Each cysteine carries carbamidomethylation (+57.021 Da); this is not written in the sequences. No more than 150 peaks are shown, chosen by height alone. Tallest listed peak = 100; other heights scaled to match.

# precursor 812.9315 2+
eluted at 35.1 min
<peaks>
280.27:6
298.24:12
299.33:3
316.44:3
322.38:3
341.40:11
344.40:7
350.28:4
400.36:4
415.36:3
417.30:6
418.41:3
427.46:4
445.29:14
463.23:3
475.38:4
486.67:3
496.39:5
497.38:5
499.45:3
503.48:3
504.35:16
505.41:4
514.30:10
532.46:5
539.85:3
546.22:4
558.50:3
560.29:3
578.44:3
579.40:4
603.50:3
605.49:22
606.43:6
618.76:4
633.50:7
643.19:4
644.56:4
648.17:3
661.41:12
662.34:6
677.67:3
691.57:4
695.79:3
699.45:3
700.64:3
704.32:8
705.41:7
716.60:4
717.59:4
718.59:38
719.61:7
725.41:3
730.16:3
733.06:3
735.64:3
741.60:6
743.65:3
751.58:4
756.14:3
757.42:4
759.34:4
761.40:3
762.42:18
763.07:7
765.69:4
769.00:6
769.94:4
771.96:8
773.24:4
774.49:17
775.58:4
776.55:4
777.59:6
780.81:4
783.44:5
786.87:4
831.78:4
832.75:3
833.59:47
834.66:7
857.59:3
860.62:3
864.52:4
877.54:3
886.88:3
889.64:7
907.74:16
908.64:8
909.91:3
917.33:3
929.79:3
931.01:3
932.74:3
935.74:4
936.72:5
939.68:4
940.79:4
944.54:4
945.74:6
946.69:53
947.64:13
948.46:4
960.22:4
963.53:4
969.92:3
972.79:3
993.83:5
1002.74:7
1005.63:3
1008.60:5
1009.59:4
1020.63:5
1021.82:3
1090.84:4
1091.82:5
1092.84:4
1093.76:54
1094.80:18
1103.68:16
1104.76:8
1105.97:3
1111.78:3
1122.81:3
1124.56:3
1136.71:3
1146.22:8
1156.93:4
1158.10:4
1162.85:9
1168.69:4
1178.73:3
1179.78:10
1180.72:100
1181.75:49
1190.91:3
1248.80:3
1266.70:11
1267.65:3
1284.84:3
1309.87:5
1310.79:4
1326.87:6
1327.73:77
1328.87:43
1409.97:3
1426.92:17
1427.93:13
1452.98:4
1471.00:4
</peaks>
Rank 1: TPVFSFLDLTYWK(+8.01) 0.99
Formula: C75[13C]6H113N13[15N]2O20
Theoretical neutral mass: 1623.8428 Da
Error: +3.5 ppm
Source protein: SIN3-HDAC complex-associated factor (Sinhcaf, Q8C8M1)
Position in protein: 156-168
Organism: Mus musculus
Residues whose order the peaks leave open: W12-K13
Labelled peaks: 1180.72: y9, 1327.73: y10, 1093.76: y8, 946.69: y7, 1181.75: y9 M+1, 833.59: y6, 1328.87: y10 M+1, 718.59: y5, 605.49: y4, 762.42: y12++, 1094.80: y8 M+1, 774.49: b7-H2O, 1426.92: y11, 907.74: b8, 1103.68: b10-H2O, 504.35: y3, 445.29: b4, 1427.93: y11 M+1, 947.64: y7 M+1, 298.24: b3, 661.41: b6-H2O, 1266.70: b11-H2O, 341.40: y2, 514.30: b5-H2O, 1162.85: y9-H2O, 908.64: b8 M+1, 1104.76: b10-H2O M+1, 889.64: b8-H2O, 719.61: y5 M+1, 834.66: y6 M+1, 1002.74: b9-H2O, 606.43: y4 M+1, 280.27: b3-H2O, 662.34: b6-H2O M+1, 532.46: b5, 1020.63: b9, 1309.87: y10-H2O, 775.58: b7-H2O M+1, 505.41: y3 M+1, 427.46: b4-H2O, 1021.82: b9 M+1, 1267.65: b11-H2O M+1, 1284.84: b11

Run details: The sample comes from Mus musculus. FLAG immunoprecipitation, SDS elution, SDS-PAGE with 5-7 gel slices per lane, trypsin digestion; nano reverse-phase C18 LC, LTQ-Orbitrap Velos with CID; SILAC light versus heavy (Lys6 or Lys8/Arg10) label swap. Peptides were produced with trypsin as the protease. How were the spectra acquired? On LTQ Orbitrap Velos, using CID. The fragment scans are low resolution (about ±0.5 m/z).